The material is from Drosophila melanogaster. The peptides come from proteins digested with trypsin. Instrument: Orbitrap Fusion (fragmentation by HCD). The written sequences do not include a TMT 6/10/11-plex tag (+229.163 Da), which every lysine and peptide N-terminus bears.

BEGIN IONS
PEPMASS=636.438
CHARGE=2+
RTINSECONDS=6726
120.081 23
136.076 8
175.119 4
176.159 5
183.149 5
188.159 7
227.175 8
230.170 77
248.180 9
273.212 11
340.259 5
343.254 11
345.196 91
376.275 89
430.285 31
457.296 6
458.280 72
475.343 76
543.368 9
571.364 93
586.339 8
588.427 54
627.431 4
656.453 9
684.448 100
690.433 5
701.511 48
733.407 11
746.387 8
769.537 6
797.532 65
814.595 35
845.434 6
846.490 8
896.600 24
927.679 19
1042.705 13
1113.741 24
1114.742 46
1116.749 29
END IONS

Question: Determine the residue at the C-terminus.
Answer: Lysine, symbol K.

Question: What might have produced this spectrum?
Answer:
#1 DILLIVK [very high]

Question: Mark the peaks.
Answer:
| m/z | ion |
|---|---|
| 227.175 | int(IL) |
| 230.170 | tag ion |
| 340.259 | int(ILL) |
| 345.196 | b1 |
| 376.275 | y1 |
| 430.285 | a2 |
| 458.280 | b2 |
| 475.343 | y2 |
| 543.368 | a3 |
| 571.364 | b3 |
| 588.427 | y3 |
| 627.431 | p-H2O++ |
| 656.453 | a4 |
| 684.448 | b4 |
| 701.511 | y4 |
| 769.537 | a5 |
| 797.532 | b5 |
| 814.595 | y5 |
| 896.600 | b6 |
| 927.679 | y6 |

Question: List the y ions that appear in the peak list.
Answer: y1, y2, y3, y4, y5 and y6.

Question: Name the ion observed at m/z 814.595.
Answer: m/z 814.595 is assigned as y5, that is, the last 5 residues (LLIVK), charge 1+.

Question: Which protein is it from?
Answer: Sticks and stones, isoform B (sns, Q0E9F2), residues 856 to 862 (other genes whose proteins hold it: 1).

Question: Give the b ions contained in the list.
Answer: b1, b2, b3, b4, b5 and b6.